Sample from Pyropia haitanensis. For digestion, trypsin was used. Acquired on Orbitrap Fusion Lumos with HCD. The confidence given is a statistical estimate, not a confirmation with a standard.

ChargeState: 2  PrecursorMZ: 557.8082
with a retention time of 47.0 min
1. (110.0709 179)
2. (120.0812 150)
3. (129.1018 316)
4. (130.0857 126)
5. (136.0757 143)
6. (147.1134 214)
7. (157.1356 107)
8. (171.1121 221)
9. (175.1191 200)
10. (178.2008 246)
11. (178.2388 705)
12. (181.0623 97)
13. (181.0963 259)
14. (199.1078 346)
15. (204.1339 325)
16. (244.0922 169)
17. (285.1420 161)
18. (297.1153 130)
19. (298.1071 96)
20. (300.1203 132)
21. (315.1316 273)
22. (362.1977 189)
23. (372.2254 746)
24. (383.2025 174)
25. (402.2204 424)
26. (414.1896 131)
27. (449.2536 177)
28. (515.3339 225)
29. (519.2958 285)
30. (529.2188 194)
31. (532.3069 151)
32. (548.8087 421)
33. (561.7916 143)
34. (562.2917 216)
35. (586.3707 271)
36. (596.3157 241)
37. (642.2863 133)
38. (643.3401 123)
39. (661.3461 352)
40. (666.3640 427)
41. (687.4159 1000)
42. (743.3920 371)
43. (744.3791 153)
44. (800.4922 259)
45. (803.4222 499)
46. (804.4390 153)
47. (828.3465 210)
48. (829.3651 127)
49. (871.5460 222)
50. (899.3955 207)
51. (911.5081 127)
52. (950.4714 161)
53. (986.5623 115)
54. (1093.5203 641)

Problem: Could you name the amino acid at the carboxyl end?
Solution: K (lysine).

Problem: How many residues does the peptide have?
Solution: 10 residues.

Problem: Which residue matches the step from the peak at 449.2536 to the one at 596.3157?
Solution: The gap is 147.0621, which matches phenylalanine (F), residue mass 147.0684.

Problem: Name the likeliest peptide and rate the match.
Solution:
* PTIHFFPAGK (99%)

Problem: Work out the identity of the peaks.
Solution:
372.2254  y4
803.4222  y7
666.3640  y6
402.2204  y7(2+)
548.8087  prec-H2O(2+)
743.3920  b6
199.1078  b2
204.1339  y2
129.1018  y1-H2O
519.2958  y5
181.0963  b2-H2O
596.3157  b5
171.1121  a2
147.1134  y1
110.0709  imm(H)
449.2536  b4
120.0812  imm(F)
130.0857  y1-NH3